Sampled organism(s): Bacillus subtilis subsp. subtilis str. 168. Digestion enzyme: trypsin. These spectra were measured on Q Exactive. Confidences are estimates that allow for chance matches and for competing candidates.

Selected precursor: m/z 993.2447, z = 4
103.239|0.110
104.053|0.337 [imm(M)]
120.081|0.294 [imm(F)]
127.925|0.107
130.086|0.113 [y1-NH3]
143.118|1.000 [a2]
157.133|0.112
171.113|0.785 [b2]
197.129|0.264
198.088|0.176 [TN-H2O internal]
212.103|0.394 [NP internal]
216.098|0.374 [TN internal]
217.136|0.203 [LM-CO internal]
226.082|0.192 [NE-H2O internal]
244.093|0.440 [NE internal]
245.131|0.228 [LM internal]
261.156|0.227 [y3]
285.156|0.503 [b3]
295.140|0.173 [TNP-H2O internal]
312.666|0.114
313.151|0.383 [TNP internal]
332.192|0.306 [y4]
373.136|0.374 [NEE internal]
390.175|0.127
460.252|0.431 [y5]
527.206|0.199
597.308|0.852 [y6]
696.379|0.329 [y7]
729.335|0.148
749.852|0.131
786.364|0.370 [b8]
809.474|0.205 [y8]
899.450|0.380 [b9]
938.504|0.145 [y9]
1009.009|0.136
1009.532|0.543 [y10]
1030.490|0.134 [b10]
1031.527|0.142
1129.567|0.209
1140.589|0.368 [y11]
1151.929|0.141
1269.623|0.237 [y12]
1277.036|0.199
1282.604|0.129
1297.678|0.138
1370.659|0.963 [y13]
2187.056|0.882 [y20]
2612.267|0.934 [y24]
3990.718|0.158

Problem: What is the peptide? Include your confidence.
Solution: AVNEETAALMLTNPNTLGLFEEQITEMAEIVHQAGGK
Conf.: 99%

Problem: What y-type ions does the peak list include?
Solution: y3, y4, y5, y6, y7, y8, y9, y10, y11, y12, y13, y20 and y24.

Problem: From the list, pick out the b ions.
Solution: b2, b3, b8, b9 and b10.

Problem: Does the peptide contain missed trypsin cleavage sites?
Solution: It has none.

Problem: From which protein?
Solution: Probable glycine dehydrogenase (decarboxylating) subunit 2 (gcvPB, P54377), residues 206 to 242.